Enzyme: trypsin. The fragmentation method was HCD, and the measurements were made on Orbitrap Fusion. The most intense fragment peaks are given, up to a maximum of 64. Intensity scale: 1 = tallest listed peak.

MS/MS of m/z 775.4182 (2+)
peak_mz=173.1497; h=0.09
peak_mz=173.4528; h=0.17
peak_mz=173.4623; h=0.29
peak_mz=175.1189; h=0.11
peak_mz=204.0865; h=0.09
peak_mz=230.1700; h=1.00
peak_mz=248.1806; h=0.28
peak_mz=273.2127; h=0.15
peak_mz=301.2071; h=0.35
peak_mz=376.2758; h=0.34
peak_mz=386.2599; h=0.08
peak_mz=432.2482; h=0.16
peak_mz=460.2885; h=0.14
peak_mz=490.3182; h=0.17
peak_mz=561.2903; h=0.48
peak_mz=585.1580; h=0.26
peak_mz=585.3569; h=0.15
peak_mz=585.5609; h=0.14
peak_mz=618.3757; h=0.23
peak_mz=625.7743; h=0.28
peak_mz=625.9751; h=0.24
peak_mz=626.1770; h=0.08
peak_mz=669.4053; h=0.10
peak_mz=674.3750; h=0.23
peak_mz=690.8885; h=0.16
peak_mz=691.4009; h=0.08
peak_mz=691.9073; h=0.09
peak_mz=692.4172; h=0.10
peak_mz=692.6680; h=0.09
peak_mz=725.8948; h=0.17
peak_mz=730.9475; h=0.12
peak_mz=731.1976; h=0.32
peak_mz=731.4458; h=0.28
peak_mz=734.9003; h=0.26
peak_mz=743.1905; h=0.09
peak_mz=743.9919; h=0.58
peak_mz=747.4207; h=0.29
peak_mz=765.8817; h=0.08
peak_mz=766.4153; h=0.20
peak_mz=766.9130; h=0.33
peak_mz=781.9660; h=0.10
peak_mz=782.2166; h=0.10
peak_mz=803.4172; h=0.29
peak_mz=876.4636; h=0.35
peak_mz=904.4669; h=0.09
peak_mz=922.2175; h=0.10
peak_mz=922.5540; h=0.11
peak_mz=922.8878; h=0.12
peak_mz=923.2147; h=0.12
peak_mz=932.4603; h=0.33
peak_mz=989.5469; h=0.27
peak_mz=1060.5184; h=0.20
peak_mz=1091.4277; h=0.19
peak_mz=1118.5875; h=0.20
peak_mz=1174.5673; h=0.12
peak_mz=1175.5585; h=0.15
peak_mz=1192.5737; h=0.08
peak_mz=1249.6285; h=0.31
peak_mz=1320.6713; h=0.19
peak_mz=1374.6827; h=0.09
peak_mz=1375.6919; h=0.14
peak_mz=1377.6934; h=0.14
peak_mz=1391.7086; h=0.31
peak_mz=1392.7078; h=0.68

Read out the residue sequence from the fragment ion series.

Precursor m/z = 775.4182, charge = 2+, neutral mass = 1548.822 Da.

Reading the y ions from the C-terminus, with water plus a proton (19.018) as the start:
y1 376.2758: +357.2580 = K(+229.16)
y2 490.3182: +114.0424 = N
y3 618.3757: +128.0575 = Q
y4 747.4207: +129.0450 = E
y5 876.4636: +129.0429 = E
y6 989.5469: +113.0833 = L/I
y7 1118.5875: +129.0406 = E
y8 1249.6285: +131.0410 = M
MH+ exceeds the last y ion by 300.20, corresponding to A with the terminal +229.16

Stepping through the b ions from the N-terminus, beginning from a proton (1.007):
b1 301.2071: +300.1998 = A with the terminal +229.16
b2 432.2482: +131.0411 = M
b3 561.2903: +129.0421 = E
b4 674.3750: +113.0847 = L/I
b5 803.4172: +129.0422 = E
b6 932.4603: +129.0431 = E
b7 1060.5184: +128.0581 = Q
b8 1174.5673: +114.0489 = N
The whole peptide (MH+ - H2O) lies 357.25 above the last b ion, matching K(+229.16)

The matching peptide is [+229.1629]-AMEIEEQNK[+229.1629]; 1548.822 Da is its calculated mass. Note that the steps do not separate L from I.

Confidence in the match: very strong
What each peak is:
* 230.1700 = tag ion
* 273.2127 = a1
* 301.2071 = b1
* 376.2758 = y1
* 432.2482 = b2
* 490.3182 = y2
* 561.2903 = b3
* 618.3757 = y3
* 674.3750 = b4
* 747.4207 = y4
* 766.4153 = p-H2O(2+)
* 766.9130 = p-NH3(2+)
* 803.4172 = b5
* 876.4636 = y5
* 904.4669 = a6
* 932.4603 = b6
* 989.5469 = y6
* 1060.5184 = b7
* 1118.5875 = y7
* 1174.5673 = b8
* 1249.6285 = y8